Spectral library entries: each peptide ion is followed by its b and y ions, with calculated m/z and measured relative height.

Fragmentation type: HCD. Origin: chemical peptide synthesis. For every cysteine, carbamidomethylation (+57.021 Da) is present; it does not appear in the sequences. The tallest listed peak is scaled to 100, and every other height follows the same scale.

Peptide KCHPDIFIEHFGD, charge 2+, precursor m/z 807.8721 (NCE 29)
- 134.045 | 6 <y1>
- 289.133 | 36 <b2>
- 338.135 | 25 <y3>
- 376.181 | 42 <b6^2>
- 426.192 | 89 <b3>
- 449.716 | 8 <b7^2>
- 475.194 | 64 <y4>
- 506.258 | 6 <b8^2>
- 570.779 | 11 <b9^2>
- 595.280 | 8 <y10^2>
- 604.236 | 31 <y5>
- 638.271 | 17 <b5>
- 639.308 | 100 <b10^2>
- 663.809 | 33 <y11^2>
- 712.843 | 50 <b11^2>
- 717.320 | 14 <y6>
- 741.353 | 19 <b12^2>
- 743.825 | 22 <y12^2>
- 751.356 | 17 <b6>
- 864.389 | 11 <y7>
- 898.424 | 11 <b7>
- 977.473 | 17 <y8>
- 1011.508 | 22 <b8>
- 1140.551 | 58 <b9>
- 1189.552 | 58 <y10>
- 1277.609 | 11 <b10>
- 1326.611 | 11 <y11>

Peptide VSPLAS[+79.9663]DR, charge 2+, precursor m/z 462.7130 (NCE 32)
- 175.119 | 48 <y1>
- 187.108 | 30 <b2>
- 290.146 | 19 <y2>
- 321.136 | 4 <y5^2>
- 369.663 | 100 <y6^2>
- 413.179 | 10 <y7^2>
- 457.144 | 3 <y3>
- 528.181 | 11 <y4>
- 641.265 | 13 <y5>
- 738.318 | 17 <y6>
- 825.350 | 3 <y7>

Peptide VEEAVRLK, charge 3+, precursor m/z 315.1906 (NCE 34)
- 147.113 | 30 <y1>
- 229.118 | 4 <b2>
- 258.187 | 6 <y4^2>
- 260.197 | 12 <y2>
- 293.705 | 12 <y5^2>
- 416.298 | 45 <y3>
- 515.366 | 49 <y4>
- 586.404 | 100 <y5>
- 715.446 | 18 <y6>

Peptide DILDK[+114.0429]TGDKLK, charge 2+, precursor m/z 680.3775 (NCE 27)
- 147.113 | 74 <y1>
- 229.118 | 55 <b2>
- 260.197 | 36 <y2>
- 342.202 | 8 <b3>
- 388.292 | 17 <y3>
- 457.229 | 10 <b4>
- 509.780 | 19 <y8^2>
- 560.340 | 18 <y5>
- 566.322 | 100 <y9^2>
- 622.864 | 29 <y10^2>
- 661.388 | 31 <y6>
- 699.367 | 10 <b5>
- 903.526 | 37 <y7>
- 972.463 | 12 <b8>
- 1018.553 | 58 <y8>
- 1100.558 | 11 <b9>
- 1131.637 | 39 <y9>
- 1213.642 | 30 <b10>

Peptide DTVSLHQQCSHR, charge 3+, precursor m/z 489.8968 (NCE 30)
- 175.119 | 8 <y1>
- 217.082 | 20 <b2>
- 312.178 | 3 <y2>
- 399.210 | 4 <y3>
- 476.712 | 49 <y7^2>
- 533.254 | 18 <y8^2>
- 559.241 | 7 <y4>
- 576.770 | 100 <y9^2>
- 626.304 | 82 <y10^2>
- 676.828 | 3 <y11^2>
- 687.299 | 13 <y5>
- 815.358 | 22 <y6>
- 952.417 | 7 <y7>

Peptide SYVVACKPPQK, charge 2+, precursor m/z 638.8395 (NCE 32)
- 147.113 | 6 <y1>
- 251.103 | 100 <b2>
- 275.171 | 2 <y2>
- 350.171 | 63 <b3>
- 372.224 | 6 <y3>
- 379.205 | 4 <y6^2>
- 414.723 | 11 <y7^2>
- 449.239 | 9 <b4>
- 464.258 | 18 <y8^2>
- 469.277 | 92 <y4>
- 513.792 | 16 <y9^2>
- 520.277 | 4 <b5>
- 595.324 | 2 <y10^2>
- 597.372 | 14 <y5>
- 680.307 | 1 <b6>
- 757.403 | 27 <y6>
- 828.440 | 79 <y7>
- 905.455 | 2 <b8>
- 927.508 | 56 <y8>
- 1026.576 | 20 <y9>
- 1130.566 | 2 <b10>

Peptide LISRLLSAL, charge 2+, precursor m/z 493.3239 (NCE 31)
- 132.102 | 32 <y1>
- 203.139 | 18 <y2>
- 227.175 | 16 <b2>
- 290.171 | 5 <y3>
- 348.742 | 1 <b6^2>
- 392.258 | 2 <b7^2>
- 470.309 | 6 <b4>
- 583.393 | 7 <b5>
- 672.440 | 2 <y6>
- 696.477 | 26 <b6>
- 759.472 | 100 <y7>
- 783.509 | 27 <b7>
- 854.546 | 42 <b8>
- 872.556 | 16 <y8>

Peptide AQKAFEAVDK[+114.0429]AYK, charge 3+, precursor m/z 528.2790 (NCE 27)
- 147.113 | 12 <y1>
- 200.103 | 14 <b2>
- 310.176 | 16 <y2>
- 312.179 | 2 <y4^2>
- 328.198 | 2 <b3>
- 338.177 | 8 <b6^2>
- 369.693 | 6 <y5^2>
- 373.695 | 14 <b7^2>
- 381.213 | 13 <y3>
- 399.235 | 6 <b4>
- 419.227 | 13 <y6^2>
- 423.229 | 2 <b8^2>
- 454.745 | 6 <y7^2>
- 480.743 | 2 <b9^2>
- 519.267 | 2 <y8^2>
- 546.303 | 8 <b5>
- 623.351 | 21 <y4>
- 628.320 | 1 <y10^2>
- 637.330 | 2 <b11^2>
- 675.346 | 19 <b6>
- 692.367 | 34 <y11^2>
- 718.862 | 2 <b12^2>
- 738.378 | 100 <y5>
- 746.383 | 48 <b7>
- 756.396 | 4 <y12^2>
- 837.446 | 27 <y6>
- 845.452 | 7 <b8>
- 908.484 | 18 <y7>
- 960.479 | 3 <b9>
- 1037.526 | 3 <y8>
- 1184.595 | 2 <y9>
- 1255.632 | 2 <y10>

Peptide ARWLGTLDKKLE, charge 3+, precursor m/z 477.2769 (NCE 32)
- 148.060 | 71 <y1>
- 207.616 | 2 <b3^2>
- 228.146 | 23 <b2>
- 259.171 | 15 <y4^2>
- 261.145 | 13 <y2>
- 264.158 | 1 <b4^2>
- 292.669 | 7 <b5^2>
- 316.684 | 20 <y5^2>
- 343.193 | 12 <b6^2>
- 373.226 | 40 <y6^2>
- 389.239 | 48 <y3>
- 414.225 | 33 <b3>
- 423.750 | 19 <y7^2>
- 452.261 | 11 <y8^2>
- 508.803 | 2 <y9^2>
- 517.334 | 46 <y4>
- 521.296 | 1 <b9^2>
- 527.309 | 37 <b4>
- 584.330 | 100 <b5>
- 585.343 | 54 <b10^2>
- 601.843 | 4 <y10^2>
- 632.361 | 82 <y5>
- 641.885 | 37 <b11^2>
- 685.378 | 85 <b6>
- 745.445 | 23 <y6>
- 798.462 | 9 <b7>
- 846.493 | 4 <y7>
- 903.515 | 8 <y8>
- 913.489 | 22 <b8>
- 1041.584 | 10 <b9>

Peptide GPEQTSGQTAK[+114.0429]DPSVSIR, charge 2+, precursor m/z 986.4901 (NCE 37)
- 155.081 | 9 <b2>
- 175.119 | 7 <y1>
- 284.124 | 8 <b3>
- 288.203 | 2 <y2>
- 375.235 | 7 <y3>
- 412.183 | 4 <b4>
- 474.303 | 2 <y4>
- 513.230 | 1 <b5>
- 561.336 | 2 <y5>
- 657.284 | 1 <b7>
- 658.388 | 100 <y6>
- 773.415 | 6 <y7>
- 1015.553 | 6 <y8>
- 1086.590 | 8 <y9>
- 1187.638 | 9 <y10>
- 1315.696 | 3 <y11>
- 1372.718 | 7 <y12>
- 1459.750 | 8 <y13>
- 1560.798 | 6 <y14>

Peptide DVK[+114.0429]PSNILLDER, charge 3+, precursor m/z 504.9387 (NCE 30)
- 175.119 | 13 <y1>
- 215.103 | 9 <b2>
- 266.640 | 4 <y4^2>
- 304.162 | 71 <y2>
- 323.182 | 3 <y5^2>
- 378.188 | 2 <b6^2>
- 419.188 | 33 <y3>
- 434.730 | 3 <b7^2>
- 457.241 | 25 <b3>
- 480.261 | 1 <y8^2>
- 491.272 | 1 <b8^2>
- 528.788 | 8 <y9^2>
- 532.273 | 100 <y4>
- 641.325 | 5 <b5>
- 645.357 | 81 <y5>
- 649.857 | 19 <y10^2>
- 755.368 | 32 <b6>
- 758.441 | 8 <y6>
- 868.452 | 24 <b7>
- 872.484 | 3 <y7>
- 959.516 | 3 <y8>
- 981.536 | 3 <b8>
- 1056.568 | 4 <y9>

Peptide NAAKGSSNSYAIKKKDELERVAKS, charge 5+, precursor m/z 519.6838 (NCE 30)
- 106.050 | 25 <y1>
- 186.087 | 26 <b2>
- 234.145 | 4 <y2>
- 257.124 | 8 <b3>
- 409.194 | 5 <b9^2>
- 466.264 | 17 <y8^2>
- 477.616 | 10 <y12^3>
- 515.310 | 24 <y13^3>
- 523.777 | 8 <y9^2>
- 538.989 | 100 <y14^3>
- 587.825 | 13 <y10^2>
- 593.344 | 82 <y15^3>
- 598.311 | 8 <b17^3>
- 622.355 | 74 <y16^3>
- 651.872 | 13 <y11^2>
- 660.369 | 21 <y17^3>
- 689.394 | 38 <y6>
- 715.920 | 15 <y12^2>
- 718.390 | 6 <y19^3>
- 730.348 | 7 <b8>
- 737.397 | 58 <y20^3>
- 772.462 | 12 <y13^2>
- 807.981 | 16 <y14^2>
- 817.380 | 6 <b9>
- 933.028 | 9 <y16^2>

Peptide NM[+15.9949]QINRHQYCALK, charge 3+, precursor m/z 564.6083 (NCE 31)
- 147.113 | 40 <y1>
- 260.197 | 11 <y2>
- 262.086 | 28 <b2>
- 331.234 | 6 <y3>
- 390.144 | 8 <b3>
- 455.719 | 3 <b7^2>
- 460.226 | 2 <y7^2>
- 491.265 | 10 <y4>
- 503.228 | 2 <b4>
- 519.749 | 12 <b8^2>
- 538.277 | 16 <y8^2>
- 595.298 | 41 <y9^2>
- 601.280 | 11 <b9^2>
- 651.840 | 70 <y10^2>
- 654.328 | 21 <y5>
- 681.296 | 23 <b10^2>
- 715.870 | 100 <y11^2>
- 716.814 | 24 <b11^2>
- 773.356 | 12 <b12^2>
- 782.387 | 13 <y6>
- 789.387 | 8 <y12^2>
- 910.431 | 7 <b7>
- 919.445 | 7 <y7>